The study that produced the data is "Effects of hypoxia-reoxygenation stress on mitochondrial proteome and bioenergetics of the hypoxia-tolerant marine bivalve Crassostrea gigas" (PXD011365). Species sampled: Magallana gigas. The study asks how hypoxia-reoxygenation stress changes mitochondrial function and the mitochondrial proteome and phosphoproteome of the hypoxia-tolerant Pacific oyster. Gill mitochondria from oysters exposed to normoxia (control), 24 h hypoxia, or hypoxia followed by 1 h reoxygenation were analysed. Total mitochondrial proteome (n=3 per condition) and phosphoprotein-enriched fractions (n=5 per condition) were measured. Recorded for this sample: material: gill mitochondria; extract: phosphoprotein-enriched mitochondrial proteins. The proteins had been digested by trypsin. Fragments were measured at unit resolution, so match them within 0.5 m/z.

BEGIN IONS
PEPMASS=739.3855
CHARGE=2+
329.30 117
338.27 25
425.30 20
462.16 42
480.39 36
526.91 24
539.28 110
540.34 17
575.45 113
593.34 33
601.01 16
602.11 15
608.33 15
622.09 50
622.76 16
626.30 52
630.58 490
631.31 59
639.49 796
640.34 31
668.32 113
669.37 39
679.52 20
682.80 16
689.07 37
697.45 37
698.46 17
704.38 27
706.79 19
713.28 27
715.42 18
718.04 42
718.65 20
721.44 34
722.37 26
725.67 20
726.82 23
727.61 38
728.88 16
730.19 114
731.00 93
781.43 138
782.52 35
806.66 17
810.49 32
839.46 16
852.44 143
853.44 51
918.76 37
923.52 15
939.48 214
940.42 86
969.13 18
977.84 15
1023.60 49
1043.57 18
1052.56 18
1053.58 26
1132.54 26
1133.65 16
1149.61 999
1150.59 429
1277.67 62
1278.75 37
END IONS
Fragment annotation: y2 +YR 338.27; y5 +ENS 668.32; y6 +L 781.43; y7 +A 852.44; y8 +S 939.48; y9^2 +I 526.91; y10 +P 1149.61; y10^2 575.45; y11 +Q 1277.67; y11^2 639.49; y12^2 +V 689.07; b3 +TVQ 329.30; b6 +PIS 626.30; b7 +A 697.45; b8 +L 810.49; b10 +EN 1053.58; y10-NH3 1132.54; y11-H2O^2 630.58; b6-H2O 608.33; b7-H2O 679.52; y4 or b5 539.28; precursor-H2O^2 730.19; b7+i 698.46; y7+i 853.44; y8+i 940.42; y10-NH3+i 1133.65; y10+i 1150.59; y11+i 1278.75
Peptide matches:
#1 TVQPISALENSYR 0.99
Formula: C64H104N18O22 | Calculated mass: 1476.7573 Da | Precursor error: -0.5 ppm | Intensity explained: 81% | Backbone bonds with an ion: 10 of 12